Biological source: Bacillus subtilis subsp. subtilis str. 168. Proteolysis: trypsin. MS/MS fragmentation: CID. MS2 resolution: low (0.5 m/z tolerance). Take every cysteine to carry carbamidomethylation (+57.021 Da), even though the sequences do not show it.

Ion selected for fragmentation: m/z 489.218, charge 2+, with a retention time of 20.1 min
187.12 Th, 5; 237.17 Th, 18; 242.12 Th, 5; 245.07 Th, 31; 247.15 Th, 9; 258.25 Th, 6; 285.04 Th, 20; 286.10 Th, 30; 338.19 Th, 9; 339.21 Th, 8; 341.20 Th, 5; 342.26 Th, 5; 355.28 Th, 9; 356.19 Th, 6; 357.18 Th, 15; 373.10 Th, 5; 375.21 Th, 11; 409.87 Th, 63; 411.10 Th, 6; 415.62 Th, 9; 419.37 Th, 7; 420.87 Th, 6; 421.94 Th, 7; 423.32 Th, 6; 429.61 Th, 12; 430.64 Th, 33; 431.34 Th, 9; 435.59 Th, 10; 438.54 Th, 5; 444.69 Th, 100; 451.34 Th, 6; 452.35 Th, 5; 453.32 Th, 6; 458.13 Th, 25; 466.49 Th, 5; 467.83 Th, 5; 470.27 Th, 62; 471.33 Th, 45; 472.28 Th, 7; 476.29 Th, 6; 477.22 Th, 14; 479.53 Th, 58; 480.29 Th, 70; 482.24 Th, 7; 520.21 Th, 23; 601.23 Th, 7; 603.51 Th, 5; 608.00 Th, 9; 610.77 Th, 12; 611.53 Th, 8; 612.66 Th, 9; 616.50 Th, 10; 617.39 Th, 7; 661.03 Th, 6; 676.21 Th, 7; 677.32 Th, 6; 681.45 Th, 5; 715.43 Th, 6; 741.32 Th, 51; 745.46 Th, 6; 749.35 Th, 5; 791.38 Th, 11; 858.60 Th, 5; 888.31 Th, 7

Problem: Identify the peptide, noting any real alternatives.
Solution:
1) ADDRPGEFA: very strong

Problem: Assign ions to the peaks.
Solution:
- 187.12: b_2
- 237.17: y_2
- 285.04: b_3-17
- 423.32: y_4
- 444.69: b_8(2+) or y_8-18(2+)
- 458.13: b_4
- 480.29: p-18(2+)
- 520.21: y_5
- 741.32: b_7
- 791.38: y_7

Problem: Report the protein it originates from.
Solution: Putative cysteine protease YraA (yraA, O06006), residues 81 to 89.